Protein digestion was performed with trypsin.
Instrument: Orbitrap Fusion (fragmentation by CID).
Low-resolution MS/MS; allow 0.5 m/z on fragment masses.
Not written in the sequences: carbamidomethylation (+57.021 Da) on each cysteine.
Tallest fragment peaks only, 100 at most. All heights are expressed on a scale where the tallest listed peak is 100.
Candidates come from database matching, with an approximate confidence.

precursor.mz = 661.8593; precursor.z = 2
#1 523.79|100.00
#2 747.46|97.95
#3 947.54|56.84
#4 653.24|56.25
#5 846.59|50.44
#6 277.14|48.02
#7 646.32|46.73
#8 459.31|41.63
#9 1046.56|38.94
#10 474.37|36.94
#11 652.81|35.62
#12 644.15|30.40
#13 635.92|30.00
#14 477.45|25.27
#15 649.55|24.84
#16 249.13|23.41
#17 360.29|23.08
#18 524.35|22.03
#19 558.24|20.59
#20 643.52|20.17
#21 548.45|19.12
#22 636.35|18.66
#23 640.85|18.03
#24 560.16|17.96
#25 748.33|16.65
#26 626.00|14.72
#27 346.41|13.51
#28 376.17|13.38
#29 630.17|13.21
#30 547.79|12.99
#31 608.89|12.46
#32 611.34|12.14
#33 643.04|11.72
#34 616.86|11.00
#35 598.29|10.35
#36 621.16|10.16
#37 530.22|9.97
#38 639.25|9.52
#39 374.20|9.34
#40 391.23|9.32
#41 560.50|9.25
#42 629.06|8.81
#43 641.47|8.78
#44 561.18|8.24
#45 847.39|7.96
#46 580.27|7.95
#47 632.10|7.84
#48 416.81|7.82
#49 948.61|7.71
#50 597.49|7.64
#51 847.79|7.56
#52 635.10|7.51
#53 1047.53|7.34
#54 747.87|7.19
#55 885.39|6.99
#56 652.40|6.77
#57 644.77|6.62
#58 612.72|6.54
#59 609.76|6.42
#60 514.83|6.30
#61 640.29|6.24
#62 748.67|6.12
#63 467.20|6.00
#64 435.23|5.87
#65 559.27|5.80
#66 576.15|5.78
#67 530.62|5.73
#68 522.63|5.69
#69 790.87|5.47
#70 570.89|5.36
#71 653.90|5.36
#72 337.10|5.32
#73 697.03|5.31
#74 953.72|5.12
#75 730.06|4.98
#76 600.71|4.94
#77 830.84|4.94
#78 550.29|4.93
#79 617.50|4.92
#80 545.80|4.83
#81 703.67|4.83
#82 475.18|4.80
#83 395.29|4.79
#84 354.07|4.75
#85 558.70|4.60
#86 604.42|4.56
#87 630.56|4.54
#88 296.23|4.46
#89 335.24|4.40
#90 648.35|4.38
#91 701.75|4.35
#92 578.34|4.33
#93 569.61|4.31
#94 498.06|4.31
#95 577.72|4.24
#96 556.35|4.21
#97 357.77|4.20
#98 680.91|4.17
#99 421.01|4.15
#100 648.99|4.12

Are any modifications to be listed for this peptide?
The answer is no.

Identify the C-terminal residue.
That is arginine (R).

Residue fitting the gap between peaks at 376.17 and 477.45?
The two peaks differ by 101.28; this matches threonine (T), residue mass 101.05.

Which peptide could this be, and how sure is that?
YLVTVTGNDGKR
ID confidence: firm, 99%

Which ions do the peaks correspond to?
{"y3 +GKR": 360.29, "y6 +GND": 646.32, "y7 +T": 747.46, "y7++": 374.20, "y8 +V": 846.59, "y9 +T": 947.54, "y9++": 474.37, "y10 +V": 1046.56, "y10++": 523.79, "b2 +YL": 277.14, "b3 +V": 376.17, "b4 +T": 477.45, "b4-H2O": 459.31, "b5-H2O": 558.24, "a2": 249.13, "a5": 548.45, "prec-H2O++": 653.24, "y9 isotope": 948.61, "y10 isotope": 1047.53}

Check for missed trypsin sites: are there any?
It contains 1, located after K11.

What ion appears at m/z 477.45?
m/z 477.45 represents b4, namely the first 4 residues (YLVT), charge 1+.

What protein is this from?
Serine/threonine-protein phosphatase BSL1 (BSL1, Q8L7U5), residues 164 to 175; number of other genes with the same peptide: 2.

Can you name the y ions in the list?
y3, y6, y7, y8, y9 and y10.